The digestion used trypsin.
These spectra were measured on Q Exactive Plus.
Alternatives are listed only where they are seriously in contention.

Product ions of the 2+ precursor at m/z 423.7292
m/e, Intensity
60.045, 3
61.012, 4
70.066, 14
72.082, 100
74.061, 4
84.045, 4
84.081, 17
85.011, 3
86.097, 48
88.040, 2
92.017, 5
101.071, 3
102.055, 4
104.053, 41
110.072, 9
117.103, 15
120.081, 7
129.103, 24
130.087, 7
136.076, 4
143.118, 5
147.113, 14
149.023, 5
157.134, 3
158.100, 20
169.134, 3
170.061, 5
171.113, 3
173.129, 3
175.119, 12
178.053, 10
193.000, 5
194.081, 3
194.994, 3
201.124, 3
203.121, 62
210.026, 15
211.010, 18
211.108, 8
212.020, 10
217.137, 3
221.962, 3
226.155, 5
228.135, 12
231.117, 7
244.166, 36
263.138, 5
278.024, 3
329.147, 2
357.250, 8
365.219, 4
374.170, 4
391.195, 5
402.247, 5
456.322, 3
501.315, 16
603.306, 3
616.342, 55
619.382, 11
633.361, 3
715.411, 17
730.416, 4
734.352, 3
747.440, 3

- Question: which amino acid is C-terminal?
  Arginine, R.

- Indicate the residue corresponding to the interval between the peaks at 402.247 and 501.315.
  Gap of 99.068 observed, consistent with residue mass 99.068 for valine (V).

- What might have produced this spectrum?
  1. MVDVNLR | 0.99

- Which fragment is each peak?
  Imm-V (72.082); Imm-L/I (86.097); Imm-D (88.040); Imm-M (104.053); y1 (175.119); a2 (203.121); internal NL (228.135); b2 (231.117); internal DVN (329.147); y3 (402.247); y4 (501.315); y5 (616.342); y6 (715.411)

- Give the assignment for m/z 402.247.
  The peak at m/z 402.247 is the ion y3, which here means the last 3 residues (NLR), charge 1+.